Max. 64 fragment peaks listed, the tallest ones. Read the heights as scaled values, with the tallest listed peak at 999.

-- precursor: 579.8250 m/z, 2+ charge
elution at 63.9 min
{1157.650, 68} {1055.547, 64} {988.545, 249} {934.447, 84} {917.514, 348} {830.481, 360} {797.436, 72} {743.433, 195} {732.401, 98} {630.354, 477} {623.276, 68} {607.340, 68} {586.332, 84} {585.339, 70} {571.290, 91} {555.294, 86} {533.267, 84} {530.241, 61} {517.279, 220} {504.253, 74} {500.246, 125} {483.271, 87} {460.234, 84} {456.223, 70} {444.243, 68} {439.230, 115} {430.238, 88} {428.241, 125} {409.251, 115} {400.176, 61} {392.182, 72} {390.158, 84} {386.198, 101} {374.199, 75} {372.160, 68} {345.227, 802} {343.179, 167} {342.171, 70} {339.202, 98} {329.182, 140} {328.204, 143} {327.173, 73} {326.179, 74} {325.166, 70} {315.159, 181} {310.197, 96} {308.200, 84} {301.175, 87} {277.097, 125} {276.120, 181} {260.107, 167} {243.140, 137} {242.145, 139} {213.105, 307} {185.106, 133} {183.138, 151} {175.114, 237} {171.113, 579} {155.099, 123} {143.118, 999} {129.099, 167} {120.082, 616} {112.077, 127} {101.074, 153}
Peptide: GLASSLIGDGIR [99%]
PTMs: none
Monoisotopic mass: 1157.6404 Da
Precursor mass error: -4.3 ppm
Intensity explained: 45%
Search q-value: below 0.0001
From protein: Dehydrogenases with different specificities (Related to short-chain alcohol dehydrogenases) (Cgl2134, Q8NNQ4)
Species: Corynebacterium glutamicum
Stretches of unproven order: G1-L2, G8-D9, G10-R12
Fragment assignments:
{1157.650, 68} [?] {1055.547, 64} [?] {988.545, 249} [y_10] {934.447, 84} [?] {917.514, 348} [y_9] {830.481, 360} [y_8] {797.436, 72} [?] {743.433, 195} [y_7] {732.401, 98} [?] {630.354, 477} [y_6] {623.276, 68} [?] {607.340, 68} [?] {586.332, 84} [?] {585.339, 70} [?] {571.290, 91} [?] {555.294, 86} [?] {533.267, 84} [?] {530.241, 61} [?] {517.279, 220} [y_5] {504.253, 74} [?] {500.246, 125} [y_5-NH3] {483.271, 87} [?] {460.234, 84} [?] {456.223, 70} [?] {444.243, 68} [?] {439.230, 115} [?] {430.238, 88} [?] {428.241, 125} [?] {409.251, 115} [?] {400.176, 61} [?] {392.182, 72} [?] {390.158, 84} [?] {386.198, 101} [?] {374.199, 75} [?] {372.160, 68} [?] {345.227, 802} [y_3] {343.179, 167} [?] {342.171, 70} [?] {339.202, 98} [?] {329.182, 140} [b_4] {328.204, 143} [y_3-NH3] {327.173, 73} [?] {326.179, 74} [?] {325.166, 70} [?] {315.159, 181} [?] {310.197, 96} [?] {308.200, 84} [?] {301.175, 87} [?] {277.097, 125} [?] {276.120, 181} [?] {260.107, 167} [?] {243.140, 137} [?] {242.145, 139} [b_3] {213.105, 307} [?] {185.106, 133} [?] {183.138, 151} [?] {175.114, 237} [?] {171.113, 579} [b_2] {155.099, 123} [?] {143.118, 999} [a_2] {129.099, 167} [?] {120.082, 616} [?] {112.077, 127} [?] {101.074, 153} [?]

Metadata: The sample was sourced from Corynebacterium glutamicum ATCC 13032. Conditions of this sample: strain: ATCC 13032; genotype: wild type; material: cells; medium: glucose minimal medium; time: late exponential phase; treatment: regular iron; dose: 36 µM iron. The sample was digested using trypsin. The peptides were measured on TripleTOF 6600.